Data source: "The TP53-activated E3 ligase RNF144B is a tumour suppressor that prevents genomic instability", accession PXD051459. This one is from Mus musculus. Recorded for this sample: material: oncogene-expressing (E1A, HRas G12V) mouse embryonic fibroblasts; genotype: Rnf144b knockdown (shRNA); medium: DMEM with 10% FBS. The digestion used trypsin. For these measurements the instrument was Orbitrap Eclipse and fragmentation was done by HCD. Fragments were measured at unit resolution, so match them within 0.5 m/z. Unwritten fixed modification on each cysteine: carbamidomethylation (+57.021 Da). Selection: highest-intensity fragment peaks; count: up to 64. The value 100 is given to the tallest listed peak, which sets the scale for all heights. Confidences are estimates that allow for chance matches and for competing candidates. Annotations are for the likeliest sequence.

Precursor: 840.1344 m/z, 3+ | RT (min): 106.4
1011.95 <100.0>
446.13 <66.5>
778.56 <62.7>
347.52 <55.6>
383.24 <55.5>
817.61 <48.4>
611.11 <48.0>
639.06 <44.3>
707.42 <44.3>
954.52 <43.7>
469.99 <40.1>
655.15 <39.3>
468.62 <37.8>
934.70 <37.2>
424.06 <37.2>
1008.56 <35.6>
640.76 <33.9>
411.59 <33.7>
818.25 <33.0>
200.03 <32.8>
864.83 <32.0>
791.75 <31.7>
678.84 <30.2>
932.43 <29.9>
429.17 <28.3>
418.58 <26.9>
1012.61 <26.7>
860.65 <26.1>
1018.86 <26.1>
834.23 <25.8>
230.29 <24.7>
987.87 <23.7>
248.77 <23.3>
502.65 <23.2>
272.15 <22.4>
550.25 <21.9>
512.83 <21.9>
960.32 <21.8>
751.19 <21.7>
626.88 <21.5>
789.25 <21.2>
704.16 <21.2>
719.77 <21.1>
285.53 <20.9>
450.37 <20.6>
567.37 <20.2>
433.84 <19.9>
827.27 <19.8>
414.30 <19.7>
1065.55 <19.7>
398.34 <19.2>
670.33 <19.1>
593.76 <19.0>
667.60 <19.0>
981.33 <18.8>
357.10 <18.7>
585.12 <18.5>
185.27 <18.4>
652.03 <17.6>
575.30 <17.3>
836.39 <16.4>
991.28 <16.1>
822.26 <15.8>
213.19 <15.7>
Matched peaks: b14++ = 655.15, y17++ = 860.65, p-H2O+++ = 834.23, b13++ = 626.88, b15++ = 719.77, y8++ = 433.84, b17++ = 827.27, b4+ or y7++ = 398.34
Hits:
  GNIINISSLVGAIGQSQALTYVATK (low)